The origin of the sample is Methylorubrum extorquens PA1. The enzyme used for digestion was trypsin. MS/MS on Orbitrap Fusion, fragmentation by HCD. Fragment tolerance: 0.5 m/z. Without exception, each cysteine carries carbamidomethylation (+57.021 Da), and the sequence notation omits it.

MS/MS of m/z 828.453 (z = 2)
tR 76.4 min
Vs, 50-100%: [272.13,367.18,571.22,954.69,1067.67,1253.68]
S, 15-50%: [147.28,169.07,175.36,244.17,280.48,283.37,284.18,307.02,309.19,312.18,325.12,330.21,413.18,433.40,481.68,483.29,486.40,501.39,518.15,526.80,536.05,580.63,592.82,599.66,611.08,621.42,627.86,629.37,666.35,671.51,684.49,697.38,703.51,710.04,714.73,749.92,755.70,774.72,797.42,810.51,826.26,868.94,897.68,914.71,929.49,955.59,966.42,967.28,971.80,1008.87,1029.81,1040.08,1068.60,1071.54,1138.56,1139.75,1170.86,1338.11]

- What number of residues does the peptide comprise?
  The peptide has 17 residues.

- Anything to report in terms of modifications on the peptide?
  No reportable modification.

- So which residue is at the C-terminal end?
  K, that is, lysine.

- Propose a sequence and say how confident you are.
  STTIDALGSLLTAAGHK
Assignment confidence: 0.99
Also possible: n/a

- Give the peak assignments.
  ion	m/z
y10	954.69
y13	1253.68
b3-H2O	272.13
y11	1067.67
b6-H2O	571.22
y10 M+1	955.59
y7	697.38
y9	897.68
y11 M+1	1068.60
y5	483.29
y8	810.51
y12	1138.56
b5	518.15
y1	147.28

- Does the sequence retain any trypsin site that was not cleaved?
  No.

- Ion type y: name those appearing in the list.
  y1, y5, y7, y8, y9, y10, y11, y12 and y13.

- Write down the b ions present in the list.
  b5.